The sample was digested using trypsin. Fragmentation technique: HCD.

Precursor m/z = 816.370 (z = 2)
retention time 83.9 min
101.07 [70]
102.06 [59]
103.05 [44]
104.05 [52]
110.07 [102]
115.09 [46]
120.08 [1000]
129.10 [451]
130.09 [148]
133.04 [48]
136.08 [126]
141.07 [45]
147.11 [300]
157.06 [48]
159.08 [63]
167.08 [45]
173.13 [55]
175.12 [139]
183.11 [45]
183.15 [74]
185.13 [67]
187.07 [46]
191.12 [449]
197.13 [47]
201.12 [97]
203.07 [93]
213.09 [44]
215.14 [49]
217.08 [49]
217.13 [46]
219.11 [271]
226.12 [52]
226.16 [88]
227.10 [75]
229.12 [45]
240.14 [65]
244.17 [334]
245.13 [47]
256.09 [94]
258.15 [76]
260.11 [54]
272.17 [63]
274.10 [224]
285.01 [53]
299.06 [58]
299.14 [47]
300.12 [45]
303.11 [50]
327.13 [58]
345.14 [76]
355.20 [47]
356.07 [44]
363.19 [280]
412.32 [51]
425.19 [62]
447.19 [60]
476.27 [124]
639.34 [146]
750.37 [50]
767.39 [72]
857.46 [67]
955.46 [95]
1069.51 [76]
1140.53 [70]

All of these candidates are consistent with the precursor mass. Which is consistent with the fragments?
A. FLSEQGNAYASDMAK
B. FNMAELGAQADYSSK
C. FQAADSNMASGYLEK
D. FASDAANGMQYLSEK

Option D, FASDAANGMQYLSEK. In terms of matched b and y ions, the counts are 1 for A, 1 for B, 2 for C and 9 for D.

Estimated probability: 0.99
Interpreted peaks: 147.11 = y1 | 363.19 = y3 | 476.27 = y4 | 639.34 = y5 | 767.39 = y6 | 955.46 = y8 | 1069.51 = y9 | 1140.53 = y10 | 219.11 = b2 | 129.10 = y1-18 | 130.09 = y1-17 | 258.15 = y2-18 | 750.37 = y6-17 | 191.12 = a2 | 141.07 = internal AS-18 | 159.08 = internal AS | 173.13 = internal LS-28 | 183.11 = internal LS-18 | 187.07 = internal DA | 201.12 = internal LS | 203.07 = internal SD | 217.08 = internal SE | 256.09 = internal ASD-18 | 260.11 = internal MQ | 274.10 = internal ASD | 303.11 = internal NGM | 345.14 = internal ASDA | 101.07 = immonium Q | 102.06 = immonium E | 104.05 = immonium M | 120.08 = immonium F | 136.08 = immonium Y